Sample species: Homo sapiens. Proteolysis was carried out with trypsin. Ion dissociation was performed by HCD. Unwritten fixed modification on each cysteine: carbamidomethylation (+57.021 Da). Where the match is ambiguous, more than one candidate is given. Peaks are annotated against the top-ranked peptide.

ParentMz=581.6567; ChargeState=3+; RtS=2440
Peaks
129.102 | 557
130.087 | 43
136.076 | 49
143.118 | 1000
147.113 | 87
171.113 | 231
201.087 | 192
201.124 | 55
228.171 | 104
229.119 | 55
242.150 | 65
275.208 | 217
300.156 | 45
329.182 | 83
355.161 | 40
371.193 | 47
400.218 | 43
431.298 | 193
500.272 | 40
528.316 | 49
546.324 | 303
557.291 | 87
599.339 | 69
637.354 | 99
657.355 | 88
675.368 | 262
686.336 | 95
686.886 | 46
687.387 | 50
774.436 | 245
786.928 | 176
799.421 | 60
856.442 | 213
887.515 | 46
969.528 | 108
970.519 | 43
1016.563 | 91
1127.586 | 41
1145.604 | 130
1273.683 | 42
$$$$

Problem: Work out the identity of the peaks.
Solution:
mz,ion
147.113,y1 +K
275.208,y2 +K
431.298,y4 +GV
546.324,y5 +N[Deamidated]
675.368,y6 +E
774.436,y7 +V
887.515,y8 +I
1016.563,y9 +E
1145.604,y10 +E
637.354,y11++ +K
686.886,y12++ +V
786.928,y14++ +AE
171.113,b2 +GI
242.150,b3 +A
371.193,b4 +E
856.442,b8
969.528,b9 +I
129.102,y1-H2O
130.087,y1-NH3
657.355,y6-H2O
329.182,y6-H2O++
500.272,y9-NH3++
1127.586,y10-H2O
143.118,a2
201.087,int AE
201.124,int EV-CO
228.171,int VK
229.119,int EV
300.156,int AEV
400.218,int N[Deamidated]GVK
687.387,y12++ 13C

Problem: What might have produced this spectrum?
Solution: GIAEVKEEIVEN[Deamidated]GVKK
Estimated probability: 99%
Alternative assignments: n/a

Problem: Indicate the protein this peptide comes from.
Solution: P2X purinoceptor 7 (P2RX7, Q99572), residues 67 to 82.